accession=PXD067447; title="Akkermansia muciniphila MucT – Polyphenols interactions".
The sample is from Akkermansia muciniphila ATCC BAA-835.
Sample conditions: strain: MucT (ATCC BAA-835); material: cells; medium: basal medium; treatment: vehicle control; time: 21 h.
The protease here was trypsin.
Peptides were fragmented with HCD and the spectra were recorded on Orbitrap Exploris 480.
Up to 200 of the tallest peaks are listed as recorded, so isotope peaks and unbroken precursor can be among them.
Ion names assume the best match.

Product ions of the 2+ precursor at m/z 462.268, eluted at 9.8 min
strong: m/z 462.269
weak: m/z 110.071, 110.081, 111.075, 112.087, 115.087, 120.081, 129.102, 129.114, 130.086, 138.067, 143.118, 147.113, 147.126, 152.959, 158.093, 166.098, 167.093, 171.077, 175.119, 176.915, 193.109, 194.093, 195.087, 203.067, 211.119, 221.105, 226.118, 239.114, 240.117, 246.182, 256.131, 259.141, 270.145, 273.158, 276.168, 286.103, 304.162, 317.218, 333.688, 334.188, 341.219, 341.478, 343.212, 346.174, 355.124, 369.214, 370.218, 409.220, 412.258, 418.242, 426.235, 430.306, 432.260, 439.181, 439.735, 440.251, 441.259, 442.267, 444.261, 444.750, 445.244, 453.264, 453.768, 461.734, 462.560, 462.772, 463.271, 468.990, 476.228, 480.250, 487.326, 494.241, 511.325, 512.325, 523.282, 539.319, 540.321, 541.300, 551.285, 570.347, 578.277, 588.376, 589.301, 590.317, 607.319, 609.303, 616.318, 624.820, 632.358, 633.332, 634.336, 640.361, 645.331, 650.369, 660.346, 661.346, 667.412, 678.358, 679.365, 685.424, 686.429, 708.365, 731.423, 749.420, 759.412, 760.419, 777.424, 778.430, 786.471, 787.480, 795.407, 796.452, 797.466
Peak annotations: 147.113 [y1 +K], 246.182 [y2 +V], 317.218 [y3 +A], 430.306 [y4 +I], 487.326 [y5 +G], 588.376 [y6 +T], 685.424 [y7 +P], 343.212 [y7^2+], 786.471 [y8 +T], 239.114 [b2 +HT], 494.241 [b5 +PTG], 607.319 [b6 +I], 304.162 [b6^2+], 678.358 [b7 +A], 777.424 [b8 +V], 129.102 [y1-18], 130.086 [y1-17], 667.412 [y7-18], 221.105 [b2-18], 476.228 [b5-18], 660.346 [b7-18], 759.412 [b8-18], 211.119 [a2], 453.264 [precursor-18^2+], 462.269 [precursor^2+], 256.131 [int. PTG], 341.219 [int. GIAV], 369.214 [int. PTGI], 440.251 [int. PTGIA], 539.319 [int. PTGIAV], 110.071 [imm(H)], 111.075 [imm(H) iso1], 240.117 [b2 iso1], 370.218 [int. PTGI iso1], 453.768 [precursor-18^2+ iso1], 462.772 [precursor^2+ iso1], 463.271 [precursor^2+ iso2], 540.321 [int. PTGIAV iso1], 661.346 [b7-18 iso1], 679.365 [b7 iso1], 686.429 [y7 iso1], 760.419 [b8-18 iso1], 778.430 [b8 iso1], 787.480 [y8 iso1]
Top hit: HTPTGIAVK (prob. 0.99)
Molecular formula: C41H70N12O12; Intensity explained: 79%; Backbone bonds with an ion: 8 of 8; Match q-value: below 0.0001; Measured neutral mass: 922.521 Da; Order not fixed by the main ion series: none